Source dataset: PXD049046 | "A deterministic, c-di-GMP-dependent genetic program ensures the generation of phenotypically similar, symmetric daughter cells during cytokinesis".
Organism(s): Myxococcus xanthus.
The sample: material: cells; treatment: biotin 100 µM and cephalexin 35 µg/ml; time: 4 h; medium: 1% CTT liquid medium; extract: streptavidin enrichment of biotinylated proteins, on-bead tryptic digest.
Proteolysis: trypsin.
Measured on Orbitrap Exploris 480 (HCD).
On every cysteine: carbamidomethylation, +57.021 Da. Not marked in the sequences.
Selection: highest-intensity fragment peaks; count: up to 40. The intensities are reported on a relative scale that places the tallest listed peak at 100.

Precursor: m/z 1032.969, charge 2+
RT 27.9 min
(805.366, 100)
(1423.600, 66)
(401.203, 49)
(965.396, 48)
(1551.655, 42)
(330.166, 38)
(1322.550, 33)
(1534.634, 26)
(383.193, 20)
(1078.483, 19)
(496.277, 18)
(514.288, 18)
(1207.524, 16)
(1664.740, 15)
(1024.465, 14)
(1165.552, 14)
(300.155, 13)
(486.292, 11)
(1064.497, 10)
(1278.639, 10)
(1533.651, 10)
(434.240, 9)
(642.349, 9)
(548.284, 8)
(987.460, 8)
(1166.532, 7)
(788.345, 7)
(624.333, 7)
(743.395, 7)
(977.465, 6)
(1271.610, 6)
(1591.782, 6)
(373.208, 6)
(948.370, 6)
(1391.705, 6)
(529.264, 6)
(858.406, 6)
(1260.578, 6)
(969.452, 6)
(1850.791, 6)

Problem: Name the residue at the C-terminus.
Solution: Lysine, i.e. K.

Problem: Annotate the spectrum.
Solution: y3 = 434.240; y4 = 548.284; y6 = 805.366; y7 = 965.396; y8 = 1078.483; y9 = 1207.524; y10 = 1322.550; y11 = 1423.600; y12 = 1551.655; y13 = 1664.740; y15 = 1850.791; b3 = 330.166; b4 = 401.203; b5 = 514.288; b6 = 642.349; b7 = 743.395; b9 = 987.460; b11 = 1260.578; y6-NH3 = 788.345; y7-NH3 = 948.370; y12-H2O = 1533.651; y12-NH3 = 1534.634; b4-H2O = 383.193; b5-H2O = 496.277; b6-H2O = 624.333; b9-H2O = 969.452; a4 = 373.208; a5 = 486.292; p-NH3(2+) = 1024.465; internal LDA = 300.155

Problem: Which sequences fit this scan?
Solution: TLDALQTDELCPCNWTK
Conf.: 99%

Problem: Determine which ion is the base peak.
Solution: Ion: y6. m/z: 805.366. Corresponds to the last 6 residues (PCNWTK), charge 1+.